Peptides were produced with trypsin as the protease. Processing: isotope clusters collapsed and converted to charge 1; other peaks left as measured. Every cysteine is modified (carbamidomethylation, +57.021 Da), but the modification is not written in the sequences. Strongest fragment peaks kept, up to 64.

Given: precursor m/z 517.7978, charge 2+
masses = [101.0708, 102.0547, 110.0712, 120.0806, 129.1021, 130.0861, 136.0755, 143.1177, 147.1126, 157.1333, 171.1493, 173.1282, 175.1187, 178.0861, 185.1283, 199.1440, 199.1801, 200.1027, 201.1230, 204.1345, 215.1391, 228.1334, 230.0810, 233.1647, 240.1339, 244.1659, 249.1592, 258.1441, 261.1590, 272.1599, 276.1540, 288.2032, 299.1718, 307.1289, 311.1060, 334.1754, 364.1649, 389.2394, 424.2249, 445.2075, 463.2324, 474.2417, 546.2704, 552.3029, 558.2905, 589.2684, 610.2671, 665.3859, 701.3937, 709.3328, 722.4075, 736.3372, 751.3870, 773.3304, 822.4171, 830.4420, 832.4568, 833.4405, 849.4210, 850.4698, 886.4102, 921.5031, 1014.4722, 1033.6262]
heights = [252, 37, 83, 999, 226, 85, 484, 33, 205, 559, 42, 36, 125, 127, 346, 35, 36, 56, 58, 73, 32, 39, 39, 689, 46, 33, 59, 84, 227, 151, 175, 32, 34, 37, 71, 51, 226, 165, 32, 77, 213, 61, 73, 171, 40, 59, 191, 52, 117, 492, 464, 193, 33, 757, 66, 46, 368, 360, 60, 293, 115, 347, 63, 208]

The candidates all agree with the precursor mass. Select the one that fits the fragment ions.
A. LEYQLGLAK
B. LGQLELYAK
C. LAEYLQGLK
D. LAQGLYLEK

D, which is LAQGLYLEK. Match counts for b and y ions: 2 for A, 3 for B, 4 for C and 9 for D.

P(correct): 99%
Ions assigned: imm(Q) at 101.0708; imm(E) at 102.0547; y1-18 at 129.1021; y1-17 at 130.0861; imm(Y) at 136.0755; y1 at 147.1126; a2 at 157.1333; b2 at 185.1283; y2-18 at 258.1441; y2 at 276.1540; int(QGL) at 299.1718; int(GLY) at 334.1754; y3 at 389.2394; y4 at 552.3029; y5 at 665.3859; y6 at 722.4075; y7-18 at 832.4568; y7-17 at 833.4405; y7 at 850.4698; y8 at 921.5031